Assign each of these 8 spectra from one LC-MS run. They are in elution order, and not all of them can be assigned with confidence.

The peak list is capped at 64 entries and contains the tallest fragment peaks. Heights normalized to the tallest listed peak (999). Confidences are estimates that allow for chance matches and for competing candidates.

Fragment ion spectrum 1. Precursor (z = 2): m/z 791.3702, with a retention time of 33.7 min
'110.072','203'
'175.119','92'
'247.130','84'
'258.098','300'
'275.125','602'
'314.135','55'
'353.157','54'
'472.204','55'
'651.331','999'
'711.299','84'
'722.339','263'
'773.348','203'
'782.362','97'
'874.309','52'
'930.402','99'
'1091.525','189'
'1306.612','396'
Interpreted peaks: 110.072: H immonium; 175.119: y1; 247.130: a2; 275.125: b2; 314.135: b3-H2O; 353.157: int HGGT; 472.204: b5-H2O; 651.331: y5; 722.339: y13^2+; 782.362: prec-NH3^2+; 930.402: b9; 1091.525: y9; 1306.612: y12
Candidate: HHGGTPDIDPNQHR as its M+1 isotope (good, 90%)
Theoretical neutral mass: 1579.7240 Da | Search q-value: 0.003 | Neutral mass: 1580.726 Da (M+1 peak)

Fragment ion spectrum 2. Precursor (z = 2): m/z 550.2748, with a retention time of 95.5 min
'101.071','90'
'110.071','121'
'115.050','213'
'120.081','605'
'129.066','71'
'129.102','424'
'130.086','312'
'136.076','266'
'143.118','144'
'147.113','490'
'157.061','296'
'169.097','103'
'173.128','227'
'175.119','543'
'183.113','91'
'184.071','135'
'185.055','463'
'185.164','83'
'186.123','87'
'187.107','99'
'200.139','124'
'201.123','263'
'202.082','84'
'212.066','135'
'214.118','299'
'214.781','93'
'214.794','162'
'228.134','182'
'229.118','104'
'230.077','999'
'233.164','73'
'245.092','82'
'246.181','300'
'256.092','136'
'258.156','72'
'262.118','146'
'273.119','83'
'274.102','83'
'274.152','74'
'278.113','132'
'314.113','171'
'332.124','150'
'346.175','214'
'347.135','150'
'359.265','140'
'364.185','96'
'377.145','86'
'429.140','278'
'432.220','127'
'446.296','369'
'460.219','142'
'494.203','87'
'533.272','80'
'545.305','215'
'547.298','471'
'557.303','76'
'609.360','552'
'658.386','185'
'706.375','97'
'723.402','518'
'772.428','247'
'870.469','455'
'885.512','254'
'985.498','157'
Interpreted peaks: 120.081: F immonium; 129.102: y1-H2O; 130.086: y1-NH3; 136.076: Y immonium; 147.113: y1; 173.128: int SL-CO; 183.113: int SL-H2O; 201.123: int SL; 202.082: a2; 212.066: b2-H2O; 230.077: b2; 246.181: y2; 262.118: int FN; 278.113: int NY; 346.175: int YSL-H2O; 359.265: y3; 364.185: int YSL; 377.145: b3; 446.296: y4; 609.360: y5; 706.375: y6-NH3; 723.402: y6; 870.469: y7; 985.498: y8
Candidate: NN(+0.98)FNYSLVK (good, 85%) / N(+0.98)NFNYSLVK (speculative, 10%)
These differ only in where the modification sits.
Theoretical neutral mass: 1098.5346 Da | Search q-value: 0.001 | Neutral mass: 1098.535 Da

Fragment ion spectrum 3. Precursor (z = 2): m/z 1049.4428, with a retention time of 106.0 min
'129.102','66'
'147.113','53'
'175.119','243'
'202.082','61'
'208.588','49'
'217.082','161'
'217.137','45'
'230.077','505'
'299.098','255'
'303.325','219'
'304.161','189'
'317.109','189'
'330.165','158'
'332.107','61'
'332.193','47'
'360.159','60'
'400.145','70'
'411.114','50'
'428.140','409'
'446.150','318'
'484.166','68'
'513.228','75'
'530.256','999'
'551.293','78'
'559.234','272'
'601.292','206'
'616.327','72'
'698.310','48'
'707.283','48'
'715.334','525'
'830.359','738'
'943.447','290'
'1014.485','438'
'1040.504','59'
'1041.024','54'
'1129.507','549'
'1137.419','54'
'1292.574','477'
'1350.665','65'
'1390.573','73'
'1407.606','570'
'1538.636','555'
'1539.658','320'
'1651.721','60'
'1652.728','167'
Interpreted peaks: 175.119: y1; 202.082: a2; 217.082: int SE; 230.077: b2; 299.098: b3-H2O; 304.161: y2; 317.109: b3; 330.165: int SEL; 332.107: int DSE; 360.159: int LMD; 428.140: b4-H2O; 446.150: b4; 513.228: y4-NH3; 530.256: y4; 559.234: b5; 601.292: y5; 698.310: y6-NH3; 715.334: y6; 830.359: y7; 943.447: y8; 1014.485: y9; 1129.507: y10; 1292.574: y11; 1390.573: y12-NH3; 1407.606: y12; 1538.636: y13; 1651.721: y14; 1652.728: y14 iso1
Candidate: NDSELMDYDAIDNAPEER as its M+1 isotope (firm, 99%)
Theoretical neutral mass: 2095.8640 Da | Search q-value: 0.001 | Neutral mass: 2096.871 Da (M+1 peak)

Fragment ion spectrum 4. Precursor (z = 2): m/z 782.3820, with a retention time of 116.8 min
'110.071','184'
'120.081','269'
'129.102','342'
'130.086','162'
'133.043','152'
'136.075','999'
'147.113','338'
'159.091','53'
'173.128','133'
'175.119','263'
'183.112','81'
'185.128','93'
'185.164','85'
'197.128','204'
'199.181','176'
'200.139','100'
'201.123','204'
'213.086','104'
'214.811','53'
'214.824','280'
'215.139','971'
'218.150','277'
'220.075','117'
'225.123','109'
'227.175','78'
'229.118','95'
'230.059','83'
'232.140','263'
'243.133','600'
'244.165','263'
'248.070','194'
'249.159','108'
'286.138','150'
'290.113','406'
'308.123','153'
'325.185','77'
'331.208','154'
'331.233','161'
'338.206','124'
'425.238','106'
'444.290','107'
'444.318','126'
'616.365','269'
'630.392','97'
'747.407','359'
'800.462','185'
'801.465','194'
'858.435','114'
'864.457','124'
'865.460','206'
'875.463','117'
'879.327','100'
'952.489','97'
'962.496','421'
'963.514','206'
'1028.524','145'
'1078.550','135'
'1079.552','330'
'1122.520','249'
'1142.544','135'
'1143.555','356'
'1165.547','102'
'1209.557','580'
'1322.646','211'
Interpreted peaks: 136.075: Y immonium; 175.119: y1; 232.140: y2; 290.113: b3-H2O; 308.123: b3; 331.208: y3; 444.290: y4; 630.392: y6; 800.462: y8-CH4SO; 801.465: y8-CH4SO iso1; 864.457: y8; 865.460: y8 iso1; 1078.550: y10-CH4SO; 1079.552: y10-CH4SO iso1; 1142.544: y10; 1143.555: y10 iso1
Candidate: GSYLDYSM(+15.99)SVIVGR as its M+1 isotope (firm, 99%)
Theoretical neutral mass: 1561.7446 Da | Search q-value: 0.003 | Neutral mass: 1562.749 Da (M+1 peak)

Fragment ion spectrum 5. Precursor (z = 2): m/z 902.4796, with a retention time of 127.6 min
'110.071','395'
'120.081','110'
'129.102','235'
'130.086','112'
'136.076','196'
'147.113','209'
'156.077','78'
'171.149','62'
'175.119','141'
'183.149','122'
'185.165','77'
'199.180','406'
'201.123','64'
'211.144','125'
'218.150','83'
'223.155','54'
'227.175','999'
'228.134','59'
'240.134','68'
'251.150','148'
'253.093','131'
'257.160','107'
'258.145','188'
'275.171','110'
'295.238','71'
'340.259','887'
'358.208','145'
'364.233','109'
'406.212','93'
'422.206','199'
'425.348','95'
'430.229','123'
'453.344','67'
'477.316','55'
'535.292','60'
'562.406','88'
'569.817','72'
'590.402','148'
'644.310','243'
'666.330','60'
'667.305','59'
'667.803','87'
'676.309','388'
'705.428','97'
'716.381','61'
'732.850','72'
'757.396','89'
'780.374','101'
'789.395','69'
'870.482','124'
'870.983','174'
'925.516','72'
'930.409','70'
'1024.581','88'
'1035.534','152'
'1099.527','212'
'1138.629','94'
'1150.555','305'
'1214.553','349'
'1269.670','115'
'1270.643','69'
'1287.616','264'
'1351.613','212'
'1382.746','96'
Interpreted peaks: 110.071: H immonium; 129.102: y1-H2O; 130.086: y1-NH3; 136.076: Y immonium; 147.113: y1; 199.180: a2; 223.155: int IH-CO; 227.175: b2; 251.150: int IH; 253.093: int HN(+0.98); 257.160: y2-H2O; 258.145: y2-NH3; 275.171: y2; 340.259: b3; 358.208: y3-CH4SO; 364.233: int LIH; 422.206: y3; 425.348: a4; 453.344: b4; 477.316: int ILIH; 535.292: y4; 562.406: a5; 569.817: b10^2+; 590.402: b5; 644.310: y11-CH4SO^2+; 666.330: y5; 676.309: y11^2+; 705.428: b6; 732.850: y12^2+; 757.396: y13-CH4SO^2+; 780.374: y6; 789.395: y13^2+; 870.482: prec-CH4SO^2+; 870.983: prec-CH4SO^2+ iso1; 925.516: b8; 1024.581: b9; 1035.534: y9-CH4SO; 1099.527: y9; 1138.629: b10; 1150.555: y10-CH4SO; 1214.553: y10; 1269.670: b11; 1287.616: y11-CH4SO; 1351.613: y11; 1382.746: b12
Candidate: IILIHN(+0.98)GYVNMIM(+15.99)QK (firm, 99%)
Theoretical neutral mass: 1802.9423 Da | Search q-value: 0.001 | Neutral mass: 1802.945 Da

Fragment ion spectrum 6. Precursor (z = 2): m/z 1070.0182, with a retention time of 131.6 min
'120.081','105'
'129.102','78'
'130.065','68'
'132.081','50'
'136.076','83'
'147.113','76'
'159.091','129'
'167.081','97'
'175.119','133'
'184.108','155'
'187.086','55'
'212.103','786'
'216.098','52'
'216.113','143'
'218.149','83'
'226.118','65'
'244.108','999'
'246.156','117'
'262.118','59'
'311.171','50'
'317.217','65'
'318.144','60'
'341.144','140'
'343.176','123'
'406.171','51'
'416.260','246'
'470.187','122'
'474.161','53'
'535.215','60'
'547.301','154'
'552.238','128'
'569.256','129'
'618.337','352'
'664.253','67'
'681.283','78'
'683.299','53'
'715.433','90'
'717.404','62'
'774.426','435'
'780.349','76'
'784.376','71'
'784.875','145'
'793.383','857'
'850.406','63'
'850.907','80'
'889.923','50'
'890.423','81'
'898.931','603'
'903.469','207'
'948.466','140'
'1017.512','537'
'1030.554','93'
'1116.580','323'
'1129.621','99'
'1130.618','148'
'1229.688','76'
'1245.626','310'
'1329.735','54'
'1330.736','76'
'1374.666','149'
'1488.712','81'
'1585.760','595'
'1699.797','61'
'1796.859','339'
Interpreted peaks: no ion series assigned
Candidate: no peptide assigned
Neutral mass: 2138.022 Da

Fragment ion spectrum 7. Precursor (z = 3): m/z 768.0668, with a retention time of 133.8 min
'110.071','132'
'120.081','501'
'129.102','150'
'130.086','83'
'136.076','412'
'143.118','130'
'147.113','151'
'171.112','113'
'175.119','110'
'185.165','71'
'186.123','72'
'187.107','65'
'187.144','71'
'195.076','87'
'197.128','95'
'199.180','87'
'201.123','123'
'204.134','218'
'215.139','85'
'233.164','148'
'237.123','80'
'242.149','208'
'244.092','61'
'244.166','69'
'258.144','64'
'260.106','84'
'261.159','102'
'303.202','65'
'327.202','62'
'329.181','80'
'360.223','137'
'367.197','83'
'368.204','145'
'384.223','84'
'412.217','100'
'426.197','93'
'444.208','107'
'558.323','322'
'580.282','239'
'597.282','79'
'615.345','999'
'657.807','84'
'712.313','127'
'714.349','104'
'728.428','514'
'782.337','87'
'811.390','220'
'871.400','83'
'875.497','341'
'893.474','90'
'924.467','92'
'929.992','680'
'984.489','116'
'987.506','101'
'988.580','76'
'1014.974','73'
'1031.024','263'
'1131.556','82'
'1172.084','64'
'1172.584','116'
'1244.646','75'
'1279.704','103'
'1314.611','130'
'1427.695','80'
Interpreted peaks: 120.081: F immonium; 129.102: y1-H2O; 130.086: y1-NH3; 143.118: int GL-CO; 147.113: y1; 171.112: int GL; 186.123: y2-H2O; 187.107: y2-NH3; 201.123: int LS; 204.134: y2; 233.164: int FL-CO; 242.149: b3; 258.144: int GLS; 261.159: int FL; 303.202: y3; 329.181: b4; 360.223: y4; 368.204: int PNR; 412.217: int PTGVG; 426.197: b5-H2O; 444.208: b5; 558.323: y6; 580.282: int PNRPN(+0.98); 615.345: y7; 657.807: b13^2+; 714.349: b14^2+; 728.428: y8; 875.497: y9; 929.992: y18^2+; 987.506: y19^2+; 988.580: y10; 1031.024: y20^2+; 1279.704: y13; 1314.611: b13; 1427.695: b14
Candidate: AGLSDPNRPN(+0.98)GSFLFLGPTGVGK (good, 90%) / AGLSDPN(+0.98)RPNGSFLFLGPTGVGK (speculative, 5%)
These differ only in where the modification sits.
Theoretical neutral mass: 2301.1753 Da | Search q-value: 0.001 | Neutral mass: 2301.179 Da

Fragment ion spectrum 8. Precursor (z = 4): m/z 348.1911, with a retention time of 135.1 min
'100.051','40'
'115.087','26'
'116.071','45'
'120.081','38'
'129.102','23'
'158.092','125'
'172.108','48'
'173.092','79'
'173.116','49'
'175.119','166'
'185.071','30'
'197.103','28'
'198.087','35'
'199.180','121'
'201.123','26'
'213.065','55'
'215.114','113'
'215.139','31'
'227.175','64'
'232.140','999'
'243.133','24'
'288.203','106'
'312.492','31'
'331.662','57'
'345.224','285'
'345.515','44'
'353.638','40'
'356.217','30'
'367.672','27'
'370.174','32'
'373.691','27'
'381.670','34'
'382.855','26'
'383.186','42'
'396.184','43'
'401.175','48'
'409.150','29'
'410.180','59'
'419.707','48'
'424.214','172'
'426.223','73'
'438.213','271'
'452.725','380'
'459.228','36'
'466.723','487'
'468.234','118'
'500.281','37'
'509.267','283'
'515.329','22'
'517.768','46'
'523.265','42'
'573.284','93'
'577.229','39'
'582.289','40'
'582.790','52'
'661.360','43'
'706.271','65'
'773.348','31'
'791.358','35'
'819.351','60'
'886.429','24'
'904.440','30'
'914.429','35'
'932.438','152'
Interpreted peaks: 158.092: y1-NH3; 173.116: y3^2+; 175.119: y1; 199.180: a2; 215.114: y2-NH3; 215.139: int LE-CO; 227.175: b2; 232.140: y2; 243.133: int LE; 345.224: y3; 356.217: b3; 370.174: y7^2+; 419.707: y8^2+; 459.228: y9-H2O^2+; 468.234: y9^2+; 515.329: y5; 517.768: y10^2+; 573.284: y11-H2O^2+; 582.289: y11^2+; 582.790: y11^2+ iso1; 904.440: a9; 914.429: b9-H2O; 932.438: b9
Candidate: ILEVPVGEGLLGR, carrying a calcium ion in place of two protons (+37.947 Da) at an undetermined site (good, 90%)
Neutral mass: 1388.735 Da

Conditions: Proteins extracted in Laemmli buffer with DTT, sonication, 95 °C, then urea; SDS-PAGE in-gel tryptic digest; label-free nanoLC-MS/MS on C18 with Q Exactive HF, data-dependent top-20 HCD; X!Tandem search against metagenomes. Sample details: organism: microbial mat metagenome (Epsilon- and Gammaproteobacteria); material: filamentous microbial biofilm; setting: shallow-water marine gas vent, about 3 m depth; extract: total protein, Laemmli buffer and urea, in-gel trypsin digest; method: label-free nanoLC-MS/MS, C18, Q Exactive HF, data-dependent acquisition. The proteins were cleaved with trypsin.